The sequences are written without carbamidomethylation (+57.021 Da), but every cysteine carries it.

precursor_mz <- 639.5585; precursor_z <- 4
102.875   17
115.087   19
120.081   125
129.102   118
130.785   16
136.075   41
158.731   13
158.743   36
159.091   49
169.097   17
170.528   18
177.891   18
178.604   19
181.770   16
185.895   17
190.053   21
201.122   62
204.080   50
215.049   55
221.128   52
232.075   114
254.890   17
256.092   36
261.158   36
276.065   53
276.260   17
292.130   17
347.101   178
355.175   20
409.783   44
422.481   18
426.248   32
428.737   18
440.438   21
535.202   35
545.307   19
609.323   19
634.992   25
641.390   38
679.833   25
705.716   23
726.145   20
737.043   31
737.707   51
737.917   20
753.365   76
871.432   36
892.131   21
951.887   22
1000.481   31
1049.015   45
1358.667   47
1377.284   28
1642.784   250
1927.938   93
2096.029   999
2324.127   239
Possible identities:
* ACDLPAWVHFPDTERAEWLNK, probability 90%
Mods: only the fixed ones
Precursor mass error: -0.6 ppm
Intensity explained: 71%
Bonds covered: 9 of 20
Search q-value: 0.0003
Protein: Extended synaptotagmin-2 (ESYT2, A0FGR8)
Precursor neutral mass: 2554.205 Da
Stretches of unproven order: A1-C2, P5-A6, P11-L19, N20-K21
Ion assignments:
ion	m/z
F immonium	120.08
y1-H2O+	129.10
W immonium	159.09
int. PA	169.10
a2+	204.08
b2+	232.08
y2+	261.16
int. CD	276.07
b3+	347.10
int. PAW	355.18
y11++	679.83
y18+++	737.04
y12++	753.37
y14++	871.43
y11+	1358.67
y13+	1642.78
y15+	1927.94
y17+	2096.03
y19+	2324.13

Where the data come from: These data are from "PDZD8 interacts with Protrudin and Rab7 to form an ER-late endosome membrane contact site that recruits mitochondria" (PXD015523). The sample was taken from Homo sapiens. Recorded for this sample: strain: HCT116; material: cells; treatment: DSP crosslinking; extract: immunoprecipitation, on-bead tryptic digest. Peptides were produced with trypsin as the protease. The measurements were made on Q Exactive Plus. Charge deconvolution was applied to those fragments whose charge was readable.